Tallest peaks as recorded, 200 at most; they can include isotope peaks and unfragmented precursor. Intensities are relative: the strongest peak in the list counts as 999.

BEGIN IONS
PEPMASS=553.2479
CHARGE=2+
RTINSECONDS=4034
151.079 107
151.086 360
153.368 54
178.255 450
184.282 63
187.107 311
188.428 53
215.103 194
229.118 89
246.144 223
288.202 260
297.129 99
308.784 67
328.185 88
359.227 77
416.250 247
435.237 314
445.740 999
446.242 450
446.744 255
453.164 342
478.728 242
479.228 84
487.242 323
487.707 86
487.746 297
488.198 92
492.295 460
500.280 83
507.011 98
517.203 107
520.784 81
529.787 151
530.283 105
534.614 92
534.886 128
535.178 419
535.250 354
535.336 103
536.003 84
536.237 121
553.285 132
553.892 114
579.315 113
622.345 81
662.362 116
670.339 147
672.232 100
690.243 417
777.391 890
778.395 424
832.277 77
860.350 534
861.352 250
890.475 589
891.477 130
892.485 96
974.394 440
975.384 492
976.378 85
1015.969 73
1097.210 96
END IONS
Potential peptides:
  YEM[+15.9949]SYGLNI (prob. 99%)
PTMs: oxidation on M3
Precursor error: +1.3 ppm
Share of listed intensity explained: 18%
Bond coverage: 5 of 8
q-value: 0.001
Neutral mass: 1104.481 Da
Peak identities: {"246.144": "y2", "359.227": "y3", "416.250": "y4", "579.315": "y5", "690.243": "b5", "860.350": "b7", "974.394": "b8", "229.118": "y2-NH3", "672.232": "b5-H2O", "861.352": "b7 iso1"}
Another precursor seems to contribute: DVIDNIM[+15.9949]RL/2 at m/z 552.79, with b2 215.103, y2 288.202, b3 328.185, y3 435.237, y5 662.362, b6 670.339, y6 777.391, y7 890.475

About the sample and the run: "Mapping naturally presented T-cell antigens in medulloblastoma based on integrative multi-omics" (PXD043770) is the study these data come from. organism=Homo sapiens. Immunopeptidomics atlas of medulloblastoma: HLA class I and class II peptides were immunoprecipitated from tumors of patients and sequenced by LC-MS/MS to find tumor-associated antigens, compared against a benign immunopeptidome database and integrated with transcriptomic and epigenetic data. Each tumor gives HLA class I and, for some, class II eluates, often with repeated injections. The sample: material: brain tumor tissue; clinical group: medulloblastoma; extract: HLA class I immunoprecipitation (W6/32). The peptides under study were measured in the absence of a protease digestion step. Which instrument and fragmentation? Orbitrap Fusion Lumos and CID.